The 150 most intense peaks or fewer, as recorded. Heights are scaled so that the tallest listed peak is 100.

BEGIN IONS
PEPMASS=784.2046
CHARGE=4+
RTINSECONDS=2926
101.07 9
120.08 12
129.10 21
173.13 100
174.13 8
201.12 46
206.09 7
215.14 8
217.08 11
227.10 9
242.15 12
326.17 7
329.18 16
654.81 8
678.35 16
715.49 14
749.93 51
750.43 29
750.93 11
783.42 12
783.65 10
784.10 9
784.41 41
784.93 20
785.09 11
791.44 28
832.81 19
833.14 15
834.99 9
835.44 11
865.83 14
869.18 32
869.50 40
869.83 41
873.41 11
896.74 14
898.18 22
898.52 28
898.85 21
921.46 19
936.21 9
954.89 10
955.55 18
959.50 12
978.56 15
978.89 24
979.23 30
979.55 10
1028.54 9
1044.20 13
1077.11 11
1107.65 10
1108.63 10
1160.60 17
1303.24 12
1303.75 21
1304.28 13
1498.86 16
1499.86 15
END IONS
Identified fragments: 715.49 = y6; 1498.86 = y13; 749.93 = y13(2+); 834.99 = y15(2+); 955.55 = y17(2+); 1077.11 = y19(2+); 1303.24 = y23(2+); 869.18 = y23(3+); 898.18 = y24(3+); 954.89 = y26(3+); 978.56 = y27(3+); 201.12 = b2; 329.18 = b4; 129.10 = y1-18; 173.13 = a2; 217.08 = int. TD; 227.10 = int. PE; 242.15 = int. LQ; 101.07 = immonium Q; 174.13 = a2+i; 750.43 = y13(2+)+i; 898.52 = y24(3+)+i; 898.85 = y24(3+)+2i; 978.89 = y27(3+)+i; 979.23 = y27(3+)+2i; 1499.86 = y13+i
Sequence: TVAGLSPELLDKLQGLPETDLDLIVRLSK
Est. probability: 90%
Modified residues: none; Intensity explained: 54%; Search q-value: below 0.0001; Protein: CheY-like superfamily (DEACI_1007, A0A8S0WM70); Species: Acididesulfobacillus acetoxydans; Residues the ladder does not order: T1-V2, P7-L10, D11-K12, L13-Q14, G15-L16, P17-L23, I24-K29

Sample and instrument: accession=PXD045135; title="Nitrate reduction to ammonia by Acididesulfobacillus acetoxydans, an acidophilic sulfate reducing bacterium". The sample comes from Acididesulfobacillus acetoxydans. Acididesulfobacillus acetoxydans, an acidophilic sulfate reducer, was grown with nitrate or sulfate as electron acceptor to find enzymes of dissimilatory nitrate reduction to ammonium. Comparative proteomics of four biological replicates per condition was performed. Sample conditions: strain: DSM 29876; material: cells; medium: anoxic basal medium with glycerol and yeast extract; time: mid-exponential phase; treatment: nitrate as electron acceptor (20 mM nitrate). Proteins were cut into peptides with trypsin. Note that the data were acquired on Orbitrap Exploris 480 with HCD fragmentation.